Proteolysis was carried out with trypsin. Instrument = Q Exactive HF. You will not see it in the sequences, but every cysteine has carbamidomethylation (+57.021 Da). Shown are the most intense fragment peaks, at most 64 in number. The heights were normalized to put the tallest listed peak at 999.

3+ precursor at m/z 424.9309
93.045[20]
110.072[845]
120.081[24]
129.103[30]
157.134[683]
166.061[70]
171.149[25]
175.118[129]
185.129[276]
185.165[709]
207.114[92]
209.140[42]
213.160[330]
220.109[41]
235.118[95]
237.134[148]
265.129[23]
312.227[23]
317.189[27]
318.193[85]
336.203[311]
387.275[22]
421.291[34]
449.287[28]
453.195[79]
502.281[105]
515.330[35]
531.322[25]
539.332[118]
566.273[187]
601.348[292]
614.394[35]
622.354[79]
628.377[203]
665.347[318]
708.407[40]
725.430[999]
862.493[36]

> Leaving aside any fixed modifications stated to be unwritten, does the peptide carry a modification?
None.

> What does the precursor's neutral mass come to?
1271.771 Da, obtained as 3 × (m/z − 1.00728).

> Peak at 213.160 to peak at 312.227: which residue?
The two peaks differ by 99.067; this matches valine (V), residue mass 99.068.

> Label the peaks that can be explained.
- y1, 175.118
- y3, 317.189
- y5, 531.322
- y6, 628.377
- y7, 725.430
- y8, 862.493
- b2, 213.160
- b3, 312.227
- y7-NH3, 708.407
- a2, 185.165
- internal-LA-CO, 157.134
- internal-LA, 185.129
- internal-VH-CO, 209.140
- internal-HP, 235.118
- internal-VH, 237.134
- internal-VVH, 336.203
- internal-LVVH, 449.287
- Imm-H, 110.072

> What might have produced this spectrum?
VLVVHPPTLAAR, confident, 99%

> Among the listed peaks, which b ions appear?
b2 and b3.

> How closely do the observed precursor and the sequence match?
From the calculated m/z, 424.9311, an error of -0.4 ppm follows.

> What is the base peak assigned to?
At m/z 725.430: y7, corresponding to the last 7 residues (PPTLAAR), charge 1+.